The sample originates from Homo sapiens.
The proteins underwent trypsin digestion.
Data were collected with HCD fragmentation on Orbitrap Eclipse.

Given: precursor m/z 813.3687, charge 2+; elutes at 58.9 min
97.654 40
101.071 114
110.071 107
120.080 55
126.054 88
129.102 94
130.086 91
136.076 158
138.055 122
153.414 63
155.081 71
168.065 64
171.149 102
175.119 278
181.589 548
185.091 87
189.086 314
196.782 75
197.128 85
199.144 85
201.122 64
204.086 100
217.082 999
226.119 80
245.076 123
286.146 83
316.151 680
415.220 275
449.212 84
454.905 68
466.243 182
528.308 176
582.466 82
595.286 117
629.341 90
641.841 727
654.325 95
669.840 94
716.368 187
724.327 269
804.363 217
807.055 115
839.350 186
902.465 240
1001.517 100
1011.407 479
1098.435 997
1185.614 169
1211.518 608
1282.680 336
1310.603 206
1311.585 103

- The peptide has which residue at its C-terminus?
  Arginine, i.e. R.

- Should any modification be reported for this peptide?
  None.

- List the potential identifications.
  SEVVLSGDDEEYQR
Conf.: 99%
Not ruled out: none in contention

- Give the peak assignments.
  217.082,b2
1098.435,y9
316.151,b3
1211.518,y10
1011.407,y8
189.086,a2
175.119,y1
415.220,b4
724.327,y5
804.363,p-H2O++
1310.603,y11
839.350,y6
466.243,y3
528.308,b5
136.076,Imm-Y
245.076,internal-DE
595.286,y4
101.071,Imm-Q
171.149,internal-VV-CO
199.144,internal-VV
449.212,y3-NH3
201.122,internal-LS